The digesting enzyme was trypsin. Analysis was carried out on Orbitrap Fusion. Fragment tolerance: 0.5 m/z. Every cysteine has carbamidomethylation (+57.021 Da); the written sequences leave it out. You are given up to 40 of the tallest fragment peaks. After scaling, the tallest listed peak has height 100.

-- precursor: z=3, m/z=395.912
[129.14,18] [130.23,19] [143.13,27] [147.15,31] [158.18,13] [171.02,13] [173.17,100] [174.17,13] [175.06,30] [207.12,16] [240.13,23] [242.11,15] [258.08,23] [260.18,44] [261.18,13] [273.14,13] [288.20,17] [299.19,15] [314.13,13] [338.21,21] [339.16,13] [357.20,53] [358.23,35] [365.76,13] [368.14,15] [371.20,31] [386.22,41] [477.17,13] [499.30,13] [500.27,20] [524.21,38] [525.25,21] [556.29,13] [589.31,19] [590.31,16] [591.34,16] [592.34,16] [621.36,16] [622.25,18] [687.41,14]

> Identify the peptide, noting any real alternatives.
KGSLLGLQELK, 99%

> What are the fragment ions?
129.14 [y1-H2O] | 147.15 [y1] | 158.18 [a2] | 260.18 [y2] | 273.14 [b3] | 368.14 [b4-H2O] | 386.22 [b4] | 499.30 [b5 or y4-H2O] | 500.27 [y4-NH3] | 556.29 [b6] | 687.41 [y6]

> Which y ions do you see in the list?
y1, y2 and y6.

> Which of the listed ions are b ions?
b3, b4 and b6.

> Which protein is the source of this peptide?
DUF3464 family protein (Tery_0170, Q11A12), residues 130 to 140.